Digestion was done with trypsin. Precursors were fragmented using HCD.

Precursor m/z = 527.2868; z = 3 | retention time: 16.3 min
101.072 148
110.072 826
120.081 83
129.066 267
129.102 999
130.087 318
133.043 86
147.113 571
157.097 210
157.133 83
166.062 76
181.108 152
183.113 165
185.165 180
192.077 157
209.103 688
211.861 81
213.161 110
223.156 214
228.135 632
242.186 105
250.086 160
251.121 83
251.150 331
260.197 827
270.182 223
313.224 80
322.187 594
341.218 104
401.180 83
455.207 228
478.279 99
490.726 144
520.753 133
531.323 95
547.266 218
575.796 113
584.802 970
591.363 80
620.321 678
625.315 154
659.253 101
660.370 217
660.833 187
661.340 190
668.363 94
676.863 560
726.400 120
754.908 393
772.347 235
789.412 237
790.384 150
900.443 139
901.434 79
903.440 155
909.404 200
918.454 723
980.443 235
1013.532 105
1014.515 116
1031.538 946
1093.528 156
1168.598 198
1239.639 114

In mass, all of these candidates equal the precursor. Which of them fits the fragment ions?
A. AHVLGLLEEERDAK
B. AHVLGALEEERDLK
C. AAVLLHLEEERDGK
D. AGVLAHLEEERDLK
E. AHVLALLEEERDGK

D

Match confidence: 99%
Peaks accounted for: y1-H2O (129.102), y9^2 (584.802), y8 (1031.538), y2 (260.197), Imm-H (110.072), y7 (918.454), AH internal (209.103), y10^2 (620.321), b3 (228.135), LAH internal (322.187), y1 (147.113), y11^2 (676.863), y13^2 (754.908), HL internal (251.150), y1-NH3 (130.087), b2 (129.066), y6 (789.412), GVL internal (270.182), y5 (660.370), HL-CO internal (223.156), GV internal (157.097), y9 (1168.598), b12^2 13C (661.340), b12^2 (660.833), VL-CO internal (185.165), AH-CO internal (181.108), a2 (101.072), y7-H2O (900.443), y12^2 (726.400), y8-NH3 (1014.515), y10 (1239.639), y9-H2O^2 (575.796), VL internal (213.161), y8-H2O (1013.532), y2-H2O (242.186), b4 (341.218), y4 (531.323), ERD internal (401.180), a4 (313.224), y7-NH3 (901.434)